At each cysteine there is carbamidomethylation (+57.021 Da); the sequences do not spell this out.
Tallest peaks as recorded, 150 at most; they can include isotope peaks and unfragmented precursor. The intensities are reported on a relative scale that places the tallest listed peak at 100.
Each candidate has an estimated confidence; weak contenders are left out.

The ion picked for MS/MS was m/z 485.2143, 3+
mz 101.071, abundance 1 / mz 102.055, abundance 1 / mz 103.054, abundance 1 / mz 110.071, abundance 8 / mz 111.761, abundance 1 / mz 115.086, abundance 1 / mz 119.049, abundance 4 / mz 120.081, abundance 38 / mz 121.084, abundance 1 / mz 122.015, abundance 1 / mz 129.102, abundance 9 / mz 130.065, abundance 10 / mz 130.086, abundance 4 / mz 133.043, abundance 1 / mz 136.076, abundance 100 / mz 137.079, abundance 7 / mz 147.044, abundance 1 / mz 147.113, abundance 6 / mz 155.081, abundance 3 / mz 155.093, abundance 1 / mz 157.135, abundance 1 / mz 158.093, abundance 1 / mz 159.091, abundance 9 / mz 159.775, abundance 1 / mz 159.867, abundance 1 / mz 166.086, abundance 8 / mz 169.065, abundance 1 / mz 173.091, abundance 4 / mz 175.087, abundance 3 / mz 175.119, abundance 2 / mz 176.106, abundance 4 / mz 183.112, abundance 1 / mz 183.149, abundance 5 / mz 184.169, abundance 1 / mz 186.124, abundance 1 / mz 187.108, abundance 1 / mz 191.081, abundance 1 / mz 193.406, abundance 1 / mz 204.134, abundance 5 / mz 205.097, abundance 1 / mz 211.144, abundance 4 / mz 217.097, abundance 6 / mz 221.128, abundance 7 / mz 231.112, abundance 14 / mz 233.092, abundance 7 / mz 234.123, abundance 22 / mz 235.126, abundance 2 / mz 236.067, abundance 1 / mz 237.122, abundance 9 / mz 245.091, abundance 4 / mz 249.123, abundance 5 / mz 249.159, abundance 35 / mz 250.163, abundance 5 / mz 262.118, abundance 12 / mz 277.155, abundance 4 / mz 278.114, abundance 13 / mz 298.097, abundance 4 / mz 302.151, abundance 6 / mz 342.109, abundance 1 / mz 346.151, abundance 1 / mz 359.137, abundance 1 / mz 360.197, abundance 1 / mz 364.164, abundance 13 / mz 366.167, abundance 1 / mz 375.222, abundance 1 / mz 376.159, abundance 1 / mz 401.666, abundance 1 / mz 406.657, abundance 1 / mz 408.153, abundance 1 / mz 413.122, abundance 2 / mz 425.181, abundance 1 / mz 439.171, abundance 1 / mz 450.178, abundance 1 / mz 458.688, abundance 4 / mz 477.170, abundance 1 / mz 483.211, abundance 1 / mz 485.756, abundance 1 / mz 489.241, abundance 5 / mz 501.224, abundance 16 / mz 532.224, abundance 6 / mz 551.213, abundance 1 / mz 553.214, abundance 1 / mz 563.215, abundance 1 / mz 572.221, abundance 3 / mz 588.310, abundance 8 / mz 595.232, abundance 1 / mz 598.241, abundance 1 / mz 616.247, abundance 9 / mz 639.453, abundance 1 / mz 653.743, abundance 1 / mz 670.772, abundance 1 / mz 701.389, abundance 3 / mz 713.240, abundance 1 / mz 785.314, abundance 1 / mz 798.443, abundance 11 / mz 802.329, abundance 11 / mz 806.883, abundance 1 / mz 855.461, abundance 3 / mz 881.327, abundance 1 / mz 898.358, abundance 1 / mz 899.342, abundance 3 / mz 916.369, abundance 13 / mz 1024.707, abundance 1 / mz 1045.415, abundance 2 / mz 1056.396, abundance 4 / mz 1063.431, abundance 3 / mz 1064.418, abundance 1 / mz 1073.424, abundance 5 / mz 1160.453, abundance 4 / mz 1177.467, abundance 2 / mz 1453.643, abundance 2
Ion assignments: 110.071 imm(H), 120.081 imm(F), 121.084 imm(F) isotope, 129.102 y(1)-H2O+, 130.086 y(1)-NH3+, 133.043 imm(C(cam)), 136.076 imm(Y), 137.079 imm(Y) isotope, 147.113 y(1)+, 159.091 imm(W), 186.124 y(2)-H2O+, 187.108 y(2)-NH3+, 204.134 y(2)+, 234.123 NF-CO internal, 235.126 NF-CO internal isotope, 249.159 a(2)+, 250.163 a(2)+ isotope, 262.118 NF internal, 277.155 b(2)+, 278.114 YN internal, 298.097 HC internal, 346.151 y(3)-H2O+, 364.164 y(3)+, 376.159 NFN internal, 401.666 y(6)++, 413.122 DHC internal, 425.181 YNF internal, 439.171 WDH internal, 450.178 y(7)-NH3++, 458.688 y(7)++, 483.211 y(4)-H2O+, 501.224 y(4)+, 532.224 y(8)++, 553.214 NWDH internal, 598.241 y(5)-H2O+, 616.247 y(5)+, 670.772 y(10)++, 785.314 y(6)-NH3+, 802.329 y(6)+, 898.358 y(7)-H2O+, 899.342 y(7)-NH3+, 916.369 y(7)+, 1045.415 y(8)-H2O+, 1063.431 y(8)+, 1073.424 b(8)-NH3+, 1160.453 y(9)-NH3+, 1177.467 y(9)+
Candidate: LYNFNWDHCGK, near certain
Molecular formula: C66H88N18O18S | Intensity explained: 69% | Backbone bonds with an ion: 10 of 10 | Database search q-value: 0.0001 | Stretches of unproven order: none

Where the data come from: The biological material was derived from Homo sapiens. Sample conditions: material: cerebrospinal fluid. Protease for the digest: trypsin. The peptides were measured on Q Exactive. Peaks come from MaxQuant's processed lists, in which most multiply charged fragments are given as 1+.